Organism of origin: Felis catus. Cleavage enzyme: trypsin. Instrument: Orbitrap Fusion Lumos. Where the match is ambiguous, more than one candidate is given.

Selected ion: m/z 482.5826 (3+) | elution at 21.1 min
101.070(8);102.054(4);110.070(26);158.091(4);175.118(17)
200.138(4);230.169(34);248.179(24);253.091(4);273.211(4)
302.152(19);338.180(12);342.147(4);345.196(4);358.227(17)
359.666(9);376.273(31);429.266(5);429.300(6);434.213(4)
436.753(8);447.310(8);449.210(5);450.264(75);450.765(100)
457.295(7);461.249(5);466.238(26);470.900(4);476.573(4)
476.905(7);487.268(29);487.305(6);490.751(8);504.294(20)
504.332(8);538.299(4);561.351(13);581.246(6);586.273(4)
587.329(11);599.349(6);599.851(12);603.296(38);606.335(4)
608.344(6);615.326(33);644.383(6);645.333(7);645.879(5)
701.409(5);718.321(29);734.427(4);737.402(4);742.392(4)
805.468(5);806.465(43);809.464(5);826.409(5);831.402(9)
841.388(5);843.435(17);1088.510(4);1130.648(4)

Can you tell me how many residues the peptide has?
It contains 9 residues.

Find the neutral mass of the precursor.
Neutral mass = 3 × (m/z − 1.00728) = 1444.726 Da.

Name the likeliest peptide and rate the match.
(tmt)-QEQIDHQYR, almost certain, 99%

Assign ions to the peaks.
101.070 imm. Q, 102.054 imm. E, 110.070 imm. H, 158.091 y1-NH3, 175.118 y1, 230.169 whole tag, 302.152 y4(2+), 338.180 y2, 358.227 b1, 359.666 y5(2+), 449.210 y3-NH3, 466.238 y3, 476.573 p-H2O(3+), 476.905 p-NH3(3+), 487.268 b2, 490.751 b6(2+), 586.273 y4-NH3, 587.329 a3, 603.296 y4, 615.326 b3, 718.321 y5, 826.409 b5-NH3, 831.402 y6, 843.435 b5, 1088.510 y8

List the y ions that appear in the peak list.
y1, y2, y3, y4, y5, y6 and y8.